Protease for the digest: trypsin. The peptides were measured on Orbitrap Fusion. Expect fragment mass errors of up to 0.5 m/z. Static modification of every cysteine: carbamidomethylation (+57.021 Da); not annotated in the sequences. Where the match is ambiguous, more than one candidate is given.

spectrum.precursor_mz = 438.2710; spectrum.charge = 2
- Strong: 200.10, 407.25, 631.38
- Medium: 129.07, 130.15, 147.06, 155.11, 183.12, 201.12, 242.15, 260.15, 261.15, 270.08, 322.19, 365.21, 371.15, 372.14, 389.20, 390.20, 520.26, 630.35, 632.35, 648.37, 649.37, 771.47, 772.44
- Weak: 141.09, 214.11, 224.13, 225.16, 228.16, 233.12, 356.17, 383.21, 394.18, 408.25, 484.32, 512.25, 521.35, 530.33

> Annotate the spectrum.
147.06 [y_1 +K], 260.15 [y_2 +L], 407.25 [y_3 +F], 520.26 [y_4 +L], 648.37 [y_5 +Q], 228.16 [b_2 +NI], 356.17 [b_3 +Q], 129.07 [y_1-H2O], 242.15 [y_2-H2O], 389.20 [y_3-H2O], 631.38 [y_5-NH3], 200.10 [a_2], 408.25 [y_3 iso1], 632.35 [y_5-NH3 iso1]

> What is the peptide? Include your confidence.
NIQLFLK (confidence 99%)

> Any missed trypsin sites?
No, none.

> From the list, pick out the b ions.
b2 and b3.

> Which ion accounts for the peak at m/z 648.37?
Ion y_5 is the peak at m/z 648.37: the last 5 residues (QLFLK), charge 1+.